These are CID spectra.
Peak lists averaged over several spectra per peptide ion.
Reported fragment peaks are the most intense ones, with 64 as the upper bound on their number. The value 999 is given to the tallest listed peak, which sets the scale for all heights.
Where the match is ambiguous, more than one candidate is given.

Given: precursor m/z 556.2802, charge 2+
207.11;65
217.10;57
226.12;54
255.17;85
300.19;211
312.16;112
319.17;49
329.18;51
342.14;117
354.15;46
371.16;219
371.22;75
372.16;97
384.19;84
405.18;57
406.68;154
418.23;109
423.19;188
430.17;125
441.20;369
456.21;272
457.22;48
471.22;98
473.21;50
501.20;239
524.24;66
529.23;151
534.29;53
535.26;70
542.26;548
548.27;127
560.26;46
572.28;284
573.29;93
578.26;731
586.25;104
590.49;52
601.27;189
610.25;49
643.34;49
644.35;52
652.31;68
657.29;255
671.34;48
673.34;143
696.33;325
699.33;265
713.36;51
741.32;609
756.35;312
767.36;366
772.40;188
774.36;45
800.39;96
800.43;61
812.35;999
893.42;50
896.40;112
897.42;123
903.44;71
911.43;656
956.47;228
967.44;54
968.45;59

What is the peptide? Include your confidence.
  SLVAYHEVGH | 0.99

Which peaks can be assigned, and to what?
812.35 y7+; 578.26 y5+; 911.43 y8+; 741.32 y6+; 441.20 y4+; 456.21 y8++; 501.20 internal AYHE; 956.47 b9+; 371.16 y6++; 300.19 b3+; 423.19 y4-H2O+; 406.68 y7++; 529.23 internal YHEV; 430.17 internal YHE; 312.16 y3+; 471.22 internal VAYH; 372.16 internal AYH; 800.39 b7+; 371.22 b4+; 534.29 b5+; 893.42 y8-H2O+; 643.34 a6+; 671.34 b6+; 560.26 y5-H2O+

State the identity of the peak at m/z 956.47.
The annotation at m/z 956.47 is b9+, which stands for the first 9 residues (SLVAYHEVG), charge 1+.